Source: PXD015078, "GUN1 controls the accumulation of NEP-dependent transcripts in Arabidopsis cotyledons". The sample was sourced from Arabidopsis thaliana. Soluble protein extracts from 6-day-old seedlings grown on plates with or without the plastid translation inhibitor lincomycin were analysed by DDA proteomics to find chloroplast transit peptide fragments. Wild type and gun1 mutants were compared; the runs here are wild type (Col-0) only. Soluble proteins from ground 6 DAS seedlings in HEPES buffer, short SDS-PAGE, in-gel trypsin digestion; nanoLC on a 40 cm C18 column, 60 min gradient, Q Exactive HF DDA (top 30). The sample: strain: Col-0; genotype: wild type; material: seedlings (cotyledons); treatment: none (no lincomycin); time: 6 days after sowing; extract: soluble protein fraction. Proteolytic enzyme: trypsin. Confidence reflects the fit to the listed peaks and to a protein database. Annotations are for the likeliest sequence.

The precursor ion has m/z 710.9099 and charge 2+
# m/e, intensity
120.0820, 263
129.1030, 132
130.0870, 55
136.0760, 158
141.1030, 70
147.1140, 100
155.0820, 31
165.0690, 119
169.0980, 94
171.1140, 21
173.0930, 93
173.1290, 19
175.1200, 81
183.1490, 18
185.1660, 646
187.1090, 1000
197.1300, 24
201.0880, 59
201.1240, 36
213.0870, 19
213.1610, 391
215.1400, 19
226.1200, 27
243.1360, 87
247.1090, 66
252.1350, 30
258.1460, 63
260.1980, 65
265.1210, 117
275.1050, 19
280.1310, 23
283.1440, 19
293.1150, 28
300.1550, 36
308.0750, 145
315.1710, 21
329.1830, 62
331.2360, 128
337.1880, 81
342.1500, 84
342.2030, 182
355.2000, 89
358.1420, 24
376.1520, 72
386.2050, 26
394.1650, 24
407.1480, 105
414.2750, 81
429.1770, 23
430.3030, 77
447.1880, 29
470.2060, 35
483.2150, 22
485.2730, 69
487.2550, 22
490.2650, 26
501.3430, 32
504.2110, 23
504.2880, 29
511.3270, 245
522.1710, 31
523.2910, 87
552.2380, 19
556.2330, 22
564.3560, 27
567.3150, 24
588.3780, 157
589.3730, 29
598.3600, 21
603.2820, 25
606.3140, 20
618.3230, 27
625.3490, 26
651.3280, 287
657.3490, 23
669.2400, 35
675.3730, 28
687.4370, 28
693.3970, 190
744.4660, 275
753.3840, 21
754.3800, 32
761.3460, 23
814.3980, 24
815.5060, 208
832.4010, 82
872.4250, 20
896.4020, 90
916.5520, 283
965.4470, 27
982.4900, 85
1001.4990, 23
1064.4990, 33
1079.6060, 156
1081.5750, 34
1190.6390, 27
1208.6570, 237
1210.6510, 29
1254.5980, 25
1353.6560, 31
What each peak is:
| m/z | ion |
|---|---|
| 147.1140 | y1 |
| 260.1980 | y2 |
| 331.2360 | y3 |
| 430.3030 | y4 |
| 501.3430 | y5 |
| 588.3780 | y6 |
| 687.4370 | y7 |
| 744.4660 | y8 |
| 815.5060 | y9 |
| 916.5520 | y10 |
| 1079.6060 | y11 |
| 1208.6570 | y12 |
| 213.1610 | b2 |
| 342.2030 | b3 |
| 606.3140 | b5 |
| 129.1030 | y1-H2O |
| 130.0870 | y1-NH3 |
| 1190.6390 | y12-H2O |
| 487.2550 | b4-H2O |
| 185.1660 | a2 |
| 258.1460 | int VSA |
| 315.1710 | int AGVS |
| 329.1830 | int TAGV |
| 376.1520 | int EYT-H2O |
| 394.1650 | int EYT |
| 136.0760 | Imm-Y |
First choice: VIEYTAGVSAVAIK
Conf.: 99%
Other contenders: none
Modified residues: none; Cleavages seen: 12 of 13; Protein's organism: Arabidopsis thaliana; Precursor neutral mass: 1419.805 Da